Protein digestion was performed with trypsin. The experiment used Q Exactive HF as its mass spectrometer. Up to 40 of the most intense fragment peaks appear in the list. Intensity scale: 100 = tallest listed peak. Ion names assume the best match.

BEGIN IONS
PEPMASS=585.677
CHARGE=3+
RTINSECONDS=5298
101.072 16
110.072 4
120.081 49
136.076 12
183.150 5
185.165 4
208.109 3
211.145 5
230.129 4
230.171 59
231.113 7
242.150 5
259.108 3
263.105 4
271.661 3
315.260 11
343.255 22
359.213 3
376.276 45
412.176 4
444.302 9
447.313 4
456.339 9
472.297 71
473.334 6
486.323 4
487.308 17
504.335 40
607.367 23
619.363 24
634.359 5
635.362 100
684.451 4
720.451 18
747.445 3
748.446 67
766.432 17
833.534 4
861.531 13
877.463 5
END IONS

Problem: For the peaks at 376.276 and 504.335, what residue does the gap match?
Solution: The gap amounts to 128.059; the matching residue is glutamine (Q) at residue mass 128.059.

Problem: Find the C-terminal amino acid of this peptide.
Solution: Residue: lysine (K).

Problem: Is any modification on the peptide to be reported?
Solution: Yes: a TMT 6/10/11-plex tag on the N-terminus and a TMT 6/10/11-plex tag on K10.

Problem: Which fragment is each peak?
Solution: 635.362: b3, 472.297: b2, 748.446: b4, 230.171: intact tag, 120.081: imm. F, 376.276: y1, 504.335: y2, 619.363: y3, 607.367: a3, 343.255: b1, 720.451: a4, 487.308: y2-NH3, 766.432: y4, 101.072: imm. Q, 861.531: b5, 136.076: imm. Y, 315.260: a1, 444.302: a2, 242.150: internal LQ, 877.463: y5-NH3, 833.534: a5, 486.323: y2-H2O, 263.105: internal FD

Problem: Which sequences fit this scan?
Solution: (+229.16)-LEYLLQFDQK(+229.16) (0.99)

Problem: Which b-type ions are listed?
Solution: b1, b2, b3, b4 and b5.

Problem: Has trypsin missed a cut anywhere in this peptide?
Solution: The peptide contains none.

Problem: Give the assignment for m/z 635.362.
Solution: What appears at m/z 635.362 is b3, namely the first 3 residues (LEY), charge 1+.